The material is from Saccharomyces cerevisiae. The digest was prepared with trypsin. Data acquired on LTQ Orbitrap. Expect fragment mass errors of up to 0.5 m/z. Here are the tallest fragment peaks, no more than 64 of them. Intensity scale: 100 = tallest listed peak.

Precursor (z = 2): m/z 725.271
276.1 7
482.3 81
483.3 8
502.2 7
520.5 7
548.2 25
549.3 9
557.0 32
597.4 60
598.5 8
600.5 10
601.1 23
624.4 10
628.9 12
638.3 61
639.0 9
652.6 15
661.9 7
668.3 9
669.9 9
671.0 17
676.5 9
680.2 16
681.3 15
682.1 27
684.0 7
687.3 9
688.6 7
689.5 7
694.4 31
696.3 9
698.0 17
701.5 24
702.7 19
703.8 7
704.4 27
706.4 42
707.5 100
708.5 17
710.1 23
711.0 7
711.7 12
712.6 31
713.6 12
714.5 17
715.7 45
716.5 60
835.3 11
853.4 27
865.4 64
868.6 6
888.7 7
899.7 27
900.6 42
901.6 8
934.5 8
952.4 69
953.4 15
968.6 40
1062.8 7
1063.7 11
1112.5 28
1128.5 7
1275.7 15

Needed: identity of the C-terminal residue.
R, that is, arginine.

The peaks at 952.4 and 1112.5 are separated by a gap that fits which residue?
The peaks are 160.1 apart, matching cysteine (C) with carbamidomethylation with residue mass 160.0.

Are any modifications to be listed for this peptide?
Yes. Present: carbamidomethylation on C4 and carbamidomethylation on C9.

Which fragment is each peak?
y3 (482.3), y4 (597.4), y6 (865.4), y7 (952.4), y8 (1112.5), y8²⁺ (557.0), y10²⁺ (682.1), b7 (853.4), b9 (1128.5), y7-H2O (934.5), b6-H2O (704.4), b7-H2O (835.3), y9²⁺ or b10²⁺ (638.3), y9 or b10 (1275.7), precursor-H2O²⁺ (716.5), y3 13C (483.3), y4 13C (598.5), y7 13C (953.4)

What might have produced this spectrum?
SSYC(cam)SHMDC(cam)FR
Conf.: high, 99%

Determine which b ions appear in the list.
b7 and b9.

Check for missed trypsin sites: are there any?
None present.